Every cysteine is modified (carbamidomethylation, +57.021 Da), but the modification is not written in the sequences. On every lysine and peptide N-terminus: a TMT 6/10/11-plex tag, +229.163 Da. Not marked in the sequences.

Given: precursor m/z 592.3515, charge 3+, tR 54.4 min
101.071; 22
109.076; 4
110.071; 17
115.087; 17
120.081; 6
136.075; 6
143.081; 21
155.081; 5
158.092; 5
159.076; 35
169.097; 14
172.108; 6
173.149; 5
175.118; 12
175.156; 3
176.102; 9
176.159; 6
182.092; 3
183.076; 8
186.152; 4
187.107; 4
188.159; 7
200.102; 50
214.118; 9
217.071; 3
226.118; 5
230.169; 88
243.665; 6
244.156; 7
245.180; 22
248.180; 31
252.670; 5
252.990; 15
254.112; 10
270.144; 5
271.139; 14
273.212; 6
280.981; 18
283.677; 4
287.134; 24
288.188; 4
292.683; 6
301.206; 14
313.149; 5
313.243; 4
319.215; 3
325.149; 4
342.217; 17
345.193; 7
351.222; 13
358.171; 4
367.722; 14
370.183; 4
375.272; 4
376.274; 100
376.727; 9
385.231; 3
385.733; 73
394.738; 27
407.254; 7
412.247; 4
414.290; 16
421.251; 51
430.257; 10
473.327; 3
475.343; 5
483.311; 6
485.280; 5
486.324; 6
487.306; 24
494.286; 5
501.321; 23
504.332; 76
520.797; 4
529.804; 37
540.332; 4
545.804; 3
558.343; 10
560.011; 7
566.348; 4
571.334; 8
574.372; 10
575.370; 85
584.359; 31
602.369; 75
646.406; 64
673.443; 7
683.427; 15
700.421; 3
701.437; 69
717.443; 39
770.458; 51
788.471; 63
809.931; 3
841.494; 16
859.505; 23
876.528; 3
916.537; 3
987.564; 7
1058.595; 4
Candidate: ALSTVSAQAAAAQK
Conf.: almost certain
Formula: C71[13C]8H137N19[15N]2O24
Calculated mass: 1774.0354 Da
Explained intensity: 68%
Bond coverage: 13 of 13
From protein: TATA-box binding protein associated factor 4 (Taf4, E9QAP7)
Location: 761-774
Residues whose order the peaks leave open: none
Fragment annotation: {"immonium Q": 101.071, "int. AA-CO": 115.087, "int. AA": 143.081, "int. SA": 159.076, "int. VS-H2O": 169.097, "int. AQ-CO": 172.108, "int. VS": 187.107, "int. AQ": 200.102, "int. AAA": 214.118, "tag ion": 230.169, "y2-NH3^2": 244.156, "y2^2": 252.670, "int. AQA": 271.139, "a1": 273.212, "int. SAQ": 287.134, "y3^2": 288.188, "b1": 301.206, "int. SAQA": 358.171, "y1": 376.274, "b2": 414.290, "a3": 473.327, "b3-H2O": 483.311, "y2-H2O": 486.324, "y2-NH3": 487.306, "y8^2": 494.286, "b3": 501.321, "y2": 504.332, "y3-NH3": 558.343, "a4": 574.372, "y3": 575.370, "b4-H2O": 584.359, "b4": 602.369, "y4": 646.406, "a5": 673.443, "b5-H2O": 683.427, "y5-NH3": 700.421, "b5": 701.437, "y5": 717.443, "b6-H2O": 770.458, "b6": 788.471, "b7-H2O": 841.494, "b7": 859.505, "y7": 916.537, "b8": 987.564, "b9": 1058.595}

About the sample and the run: Origin (species): Mus musculus. Digested with trypsin. Recorded with HCD fragmentation (instrument: Q Exactive Plus).